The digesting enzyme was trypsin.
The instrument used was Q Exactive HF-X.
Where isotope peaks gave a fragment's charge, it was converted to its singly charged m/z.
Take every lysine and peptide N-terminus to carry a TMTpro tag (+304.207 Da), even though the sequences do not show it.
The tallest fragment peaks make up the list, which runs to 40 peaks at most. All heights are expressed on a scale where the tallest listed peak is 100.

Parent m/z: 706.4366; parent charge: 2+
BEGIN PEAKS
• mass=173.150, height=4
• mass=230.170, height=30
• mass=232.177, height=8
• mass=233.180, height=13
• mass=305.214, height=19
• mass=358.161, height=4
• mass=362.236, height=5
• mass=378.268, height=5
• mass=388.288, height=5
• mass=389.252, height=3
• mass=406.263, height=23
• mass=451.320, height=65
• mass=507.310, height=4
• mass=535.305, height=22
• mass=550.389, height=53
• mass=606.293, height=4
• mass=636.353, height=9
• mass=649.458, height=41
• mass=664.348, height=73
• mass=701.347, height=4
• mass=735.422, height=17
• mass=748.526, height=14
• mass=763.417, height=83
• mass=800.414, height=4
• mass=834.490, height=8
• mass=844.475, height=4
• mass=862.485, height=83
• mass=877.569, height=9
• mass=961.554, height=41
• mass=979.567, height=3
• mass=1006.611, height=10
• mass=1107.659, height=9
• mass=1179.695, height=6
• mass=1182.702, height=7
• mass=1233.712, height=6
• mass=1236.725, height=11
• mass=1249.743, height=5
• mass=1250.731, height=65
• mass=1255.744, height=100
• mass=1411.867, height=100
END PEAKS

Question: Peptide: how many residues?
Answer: The peptide has 7 residues.

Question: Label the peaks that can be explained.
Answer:
451.320,y(1)
550.389,y(2)
649.458,y(3)
748.526,y(4)
877.569,y(5)
1006.611,y(6)
406.263,b(1)
535.305,b(2)
664.348,b(3)
763.417,b(4)
862.485,b(5)
961.554,b(6)
844.475,b(5)-H2O
378.268,a(1)
507.310,a(2)
636.353,a(3)
735.422,a(4)
834.490,a(5)
1411.867,precursor
358.161,int. EEV
305.214,whole tag

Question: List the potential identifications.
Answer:
  TEEVVVK 99%

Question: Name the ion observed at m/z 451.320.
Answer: Ion y(1) is the peak at m/z 451.320: the last residue (K), charge 1+.

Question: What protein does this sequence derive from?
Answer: Titin (TTN, Q8WZ42), residues 19116 to 19122.

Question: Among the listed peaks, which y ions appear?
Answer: y1, y2, y3, y4, y5 and y6.